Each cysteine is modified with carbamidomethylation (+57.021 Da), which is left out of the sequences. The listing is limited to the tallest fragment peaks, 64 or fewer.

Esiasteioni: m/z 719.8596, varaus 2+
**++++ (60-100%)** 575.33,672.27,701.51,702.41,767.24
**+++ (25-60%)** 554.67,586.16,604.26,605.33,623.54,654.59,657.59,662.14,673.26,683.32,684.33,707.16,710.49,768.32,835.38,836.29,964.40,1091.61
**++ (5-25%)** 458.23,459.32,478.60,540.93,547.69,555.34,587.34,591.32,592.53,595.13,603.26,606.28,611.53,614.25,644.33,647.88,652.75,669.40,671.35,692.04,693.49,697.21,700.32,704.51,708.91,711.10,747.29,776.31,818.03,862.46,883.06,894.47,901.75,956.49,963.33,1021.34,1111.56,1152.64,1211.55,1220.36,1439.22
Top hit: EVVFEYPVQESL
Probability correct: 50%
Other possibilities: EVVFEYPVQESI (50%)
I/L variants: identical fragment masses.
Observed mass: 1437.705 Da
Identified fragments (best match):
* 672.27 = y6
* 767.24 = b6
* 575.33 = y5
* 710.49 = precursor-H2O++
* 835.38 = y7
* 604.26 = b5
* 964.40 = y8
* 586.16 = b5-H2O
* 673.26 = y6 isotope
* 768.32 = b6 isotope
* 1091.61 = b9
* 836.29 = y7 isotope
* 963.33 = b8
* 458.23 = y4-H2O or b4-NH3
* 1220.36 = b10
* 587.34 = b5-H2O isotope
* 1111.56 = y9

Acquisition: The sample was obtained from Ceratopteris richardii. Sample conditions: run type: fraction series; material: frond extract; extract: native extract, size exclusion chromatography. Peptides were generated by digestion with trypsin. Mass spectrometer used: Orbitrap Fusion. Fragment masses are of low resolution, good to about 0.5 m/z.